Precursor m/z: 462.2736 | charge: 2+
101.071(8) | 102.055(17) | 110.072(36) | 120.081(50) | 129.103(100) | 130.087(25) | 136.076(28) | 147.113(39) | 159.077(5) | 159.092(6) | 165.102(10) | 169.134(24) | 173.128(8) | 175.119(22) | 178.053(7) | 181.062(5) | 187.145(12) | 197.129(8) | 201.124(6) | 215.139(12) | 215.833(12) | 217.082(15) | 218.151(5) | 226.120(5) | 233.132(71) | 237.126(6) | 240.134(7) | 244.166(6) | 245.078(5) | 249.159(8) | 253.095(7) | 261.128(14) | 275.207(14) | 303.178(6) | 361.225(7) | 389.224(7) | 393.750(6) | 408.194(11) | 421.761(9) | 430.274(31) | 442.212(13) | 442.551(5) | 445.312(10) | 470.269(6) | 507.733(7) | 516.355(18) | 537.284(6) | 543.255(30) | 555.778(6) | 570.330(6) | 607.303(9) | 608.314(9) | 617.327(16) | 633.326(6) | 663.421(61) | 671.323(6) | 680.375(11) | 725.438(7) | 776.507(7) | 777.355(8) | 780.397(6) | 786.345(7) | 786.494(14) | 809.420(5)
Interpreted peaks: 147.113: y1; 275.207: y2; 445.312: y4; 516.355: y5; 663.421: y6; 776.507: y7; 261.128: b2; 408.194: b3; 389.224: b7^2+; 129.103: y1-H2O; 130.087: y1-NH3; 197.129: b2-CH4SO; 233.132: a2; 430.274: parent-CH4SO^2+; 120.081: imm F
Sequence: M[+15.9949]IFAGIKK [99%]
Molecular formula: C43H74N10O10S; Monoisotopic mass: 922.5310 Da; Precursor error: +1.8 ppm; Share of listed intensity explained: 48%; Measured neutral mass: 922.533 Da; Order not shown by the fragments: G5-I6

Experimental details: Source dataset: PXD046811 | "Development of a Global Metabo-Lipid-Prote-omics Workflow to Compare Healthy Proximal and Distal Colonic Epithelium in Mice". Origin (species): Mus musculus. Conditions of this sample: genotype: wild type; health: healthy. Digestion: trypsin. Instrument used: Q Exactive HF-X. Fragmentation used: HCD.